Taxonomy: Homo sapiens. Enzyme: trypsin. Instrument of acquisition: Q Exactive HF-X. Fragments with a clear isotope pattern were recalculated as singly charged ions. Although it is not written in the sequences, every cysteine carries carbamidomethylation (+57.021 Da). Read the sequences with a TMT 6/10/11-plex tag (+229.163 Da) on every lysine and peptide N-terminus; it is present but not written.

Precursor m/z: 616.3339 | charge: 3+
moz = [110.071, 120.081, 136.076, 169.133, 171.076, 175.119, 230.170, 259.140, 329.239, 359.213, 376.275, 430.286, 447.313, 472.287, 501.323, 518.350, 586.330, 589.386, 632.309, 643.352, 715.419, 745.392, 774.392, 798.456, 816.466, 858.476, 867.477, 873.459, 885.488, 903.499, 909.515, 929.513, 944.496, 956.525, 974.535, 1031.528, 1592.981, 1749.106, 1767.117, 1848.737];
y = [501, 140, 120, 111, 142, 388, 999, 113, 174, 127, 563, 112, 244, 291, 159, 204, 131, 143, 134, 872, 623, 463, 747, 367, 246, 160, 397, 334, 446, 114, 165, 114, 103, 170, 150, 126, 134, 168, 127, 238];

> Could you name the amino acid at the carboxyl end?
That is arginine (R).

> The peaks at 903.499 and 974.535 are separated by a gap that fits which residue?
The separation is 71.036, consistent with alanine (A) at residue mass 71.037.

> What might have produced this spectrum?
VTADVTSAVMGNPVTR
Estimated confidence: secure
Other contenders: none

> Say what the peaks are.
[(230.170, "cleaved tag"), (643.352, "y6"), (774.392, "y7"), (715.419, "b5"), (885.488, "b7-H2O"), (175.119, "y1"), (798.456, "b6-H2O"), (873.459, "y8"), (472.287, "y4"), (816.466, "b6"), (329.239, "b1"), (956.525, "b8-H2O"), (501.323, "b3"), (974.535, "b8"), (586.330, "y5"), (1031.528, "y10"), (903.499, "b7"), (259.140, "y2-NH3"), (430.286, "b2"), (944.496, "y9")]

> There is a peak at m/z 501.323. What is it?
For m/z 501.323, the assignment is b3: the first 3 residues (VTA), charge 1+.

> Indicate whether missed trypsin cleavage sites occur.
Zero.

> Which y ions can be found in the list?
y1, y4, y5, y6, y7, y8, y9 and y10.